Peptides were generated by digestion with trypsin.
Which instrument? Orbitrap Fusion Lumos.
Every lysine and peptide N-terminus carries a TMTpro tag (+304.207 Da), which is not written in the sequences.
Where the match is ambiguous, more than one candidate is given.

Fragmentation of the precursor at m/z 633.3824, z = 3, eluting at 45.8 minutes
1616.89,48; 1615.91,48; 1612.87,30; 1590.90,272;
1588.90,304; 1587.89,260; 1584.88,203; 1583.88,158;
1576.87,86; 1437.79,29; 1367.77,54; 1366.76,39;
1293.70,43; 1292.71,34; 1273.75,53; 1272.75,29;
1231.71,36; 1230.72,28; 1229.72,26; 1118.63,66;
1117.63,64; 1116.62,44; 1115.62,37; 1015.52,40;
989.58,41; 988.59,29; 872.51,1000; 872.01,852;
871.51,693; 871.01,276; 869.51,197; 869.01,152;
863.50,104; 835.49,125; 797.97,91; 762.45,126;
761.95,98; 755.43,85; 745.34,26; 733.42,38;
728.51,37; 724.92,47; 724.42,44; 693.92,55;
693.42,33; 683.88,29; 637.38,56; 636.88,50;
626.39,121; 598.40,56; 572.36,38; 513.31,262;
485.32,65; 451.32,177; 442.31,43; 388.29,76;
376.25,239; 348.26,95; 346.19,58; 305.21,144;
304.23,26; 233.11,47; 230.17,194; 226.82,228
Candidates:
- AHIEEMKK, 99%
Mods: only the fixed ones
Mass error: -1.2 ppm
Explained intensity: 23%
Bonds covered: 6 of 7
Neutral mass: 1897.125 Da
Order not shown by the fragments: E5-M6
Assigned peaks: b2 at 513.31, b1 at 376.25, y1 at 451.32, intact tag at 305.21, y7(2+) iso1 at 762.45, b3 at 626.39, y7(2+) at 761.95, a1 at 348.26, b4 at 755.43, a2 at 485.32, a3 at 598.40, y5(2+) iso1 at 637.38, y6(2+) iso1 at 693.92, y5(2+) at 636.88, b7(2+) iso1 at 724.92, b7(2+) at 724.42, y2(2+) at 442.31, b6 at 1015.52, y4(2+) at 572.36, y6(2+) at 693.42, y5 at 1272.75